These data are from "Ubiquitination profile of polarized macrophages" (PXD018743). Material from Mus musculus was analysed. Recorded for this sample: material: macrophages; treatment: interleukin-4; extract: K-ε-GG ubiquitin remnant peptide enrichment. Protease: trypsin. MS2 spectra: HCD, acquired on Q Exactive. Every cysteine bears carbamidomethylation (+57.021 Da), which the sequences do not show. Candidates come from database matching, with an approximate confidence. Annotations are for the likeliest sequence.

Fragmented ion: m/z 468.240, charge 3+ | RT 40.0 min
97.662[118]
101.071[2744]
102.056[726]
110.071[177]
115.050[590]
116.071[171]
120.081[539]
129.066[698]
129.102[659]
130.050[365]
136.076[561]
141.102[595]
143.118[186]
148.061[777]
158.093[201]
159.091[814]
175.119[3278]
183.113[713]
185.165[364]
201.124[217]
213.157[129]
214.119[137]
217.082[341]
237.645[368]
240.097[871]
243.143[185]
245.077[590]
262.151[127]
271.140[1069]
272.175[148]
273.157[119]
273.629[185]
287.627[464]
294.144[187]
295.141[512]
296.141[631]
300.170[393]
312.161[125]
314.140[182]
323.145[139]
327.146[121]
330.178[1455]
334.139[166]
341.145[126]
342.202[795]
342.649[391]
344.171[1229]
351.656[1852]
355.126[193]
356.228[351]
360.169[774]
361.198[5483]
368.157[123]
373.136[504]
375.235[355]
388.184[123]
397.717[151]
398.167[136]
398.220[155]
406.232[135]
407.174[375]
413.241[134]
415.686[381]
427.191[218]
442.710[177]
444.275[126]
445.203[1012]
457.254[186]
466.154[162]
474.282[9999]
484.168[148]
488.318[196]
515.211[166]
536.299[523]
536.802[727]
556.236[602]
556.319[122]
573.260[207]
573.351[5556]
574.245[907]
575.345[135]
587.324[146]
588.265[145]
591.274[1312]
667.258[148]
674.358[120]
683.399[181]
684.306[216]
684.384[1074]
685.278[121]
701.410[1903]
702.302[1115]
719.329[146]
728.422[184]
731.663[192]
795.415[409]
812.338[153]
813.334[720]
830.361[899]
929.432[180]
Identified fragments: [(101.071, "immonium Q"), (102.056, "immonium E"), (158.093, "y1-NH3"), (159.091, "immonium W"), (175.119, "y1"), (185.165, "VI-CO internal"), (213.157, "VI internal"), (217.082, "DE-CO internal"), (237.645, "y3++"), (245.077, "DE internal"), (272.175, "IW-CO internal"), (287.627, "b4++"), (300.170, "IW internal"), (330.178, "b2"), (342.649, "b5-H2O++"), (344.171, "y2-NH3"), (351.656, "b5++"), (355.126, "DEQ-H2O internal"), (361.198, "y2"), (373.136, "DEQ internal"), (407.174, "b6-NH3++"), (415.686, "b6++"), (427.191, "b3-H2O"), (445.203, "b3"), (457.254, "y3-NH3"), (474.282, "y3"), (556.236, "b4-H2O"), (556.319, "y4-NH3"), (573.351, "y4"), (574.245, "b4"), (684.384, "y5-NH3"), (685.278, "b5-NH3"), (701.410, "y5"), (702.302, "b5"), (813.334, "b6-NH3"), (830.361, "b6"), (929.432, "b7")]
Top candidate: SK[GG]DEQQVIWR (99%)
Mods: a diglycine remnant of ubiquitin on K2; Share of listed intensity explained: 70%; Species: Mus musculus; Order not fixed by the main ion series: S1-K2